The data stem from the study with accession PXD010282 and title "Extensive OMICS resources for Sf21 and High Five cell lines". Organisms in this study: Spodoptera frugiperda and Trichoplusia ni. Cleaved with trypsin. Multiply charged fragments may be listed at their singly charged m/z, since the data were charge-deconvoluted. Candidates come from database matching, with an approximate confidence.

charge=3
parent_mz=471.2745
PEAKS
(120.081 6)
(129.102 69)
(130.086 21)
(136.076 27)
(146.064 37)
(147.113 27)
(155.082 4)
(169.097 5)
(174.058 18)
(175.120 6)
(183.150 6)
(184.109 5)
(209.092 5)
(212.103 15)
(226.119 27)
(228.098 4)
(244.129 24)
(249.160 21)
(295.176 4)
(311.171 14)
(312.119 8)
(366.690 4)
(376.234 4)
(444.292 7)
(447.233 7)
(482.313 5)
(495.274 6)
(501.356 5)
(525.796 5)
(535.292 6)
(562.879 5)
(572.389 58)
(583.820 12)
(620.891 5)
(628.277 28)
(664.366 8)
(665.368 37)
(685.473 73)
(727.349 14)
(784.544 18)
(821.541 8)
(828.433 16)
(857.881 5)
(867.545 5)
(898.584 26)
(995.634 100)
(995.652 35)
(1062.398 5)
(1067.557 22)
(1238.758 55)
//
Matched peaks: y_1-H2O (129.102), y_1-NH3 (130.086), a_1 (146.064), y_1 (147.113), b_1 (174.058), int(PN-CO) (184.109), b_3²⁺ (209.092), int(PN) (212.103), int(DK) (244.129), int(PNV) (311.171), b_8-H2O²⁺ (447.233), y_4 (501.356), y_5 (572.389), b_10²⁺ (583.820), b_5 (628.277), y_6 (685.473), b_6 (727.349), y_7 (784.544), y_8 (898.584), y_9 (995.634), b_9 (1067.557), y_11 (1238.758)
Match: (ac)-MDKPNVLARVVK - 0.99
Modified residues: acetylation on the N-terminus
Error: -0.0 ppm
Intensity explained: 70%
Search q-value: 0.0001
Neutral mass: 1410.802 Da
Stretches of unproven order: D2-K3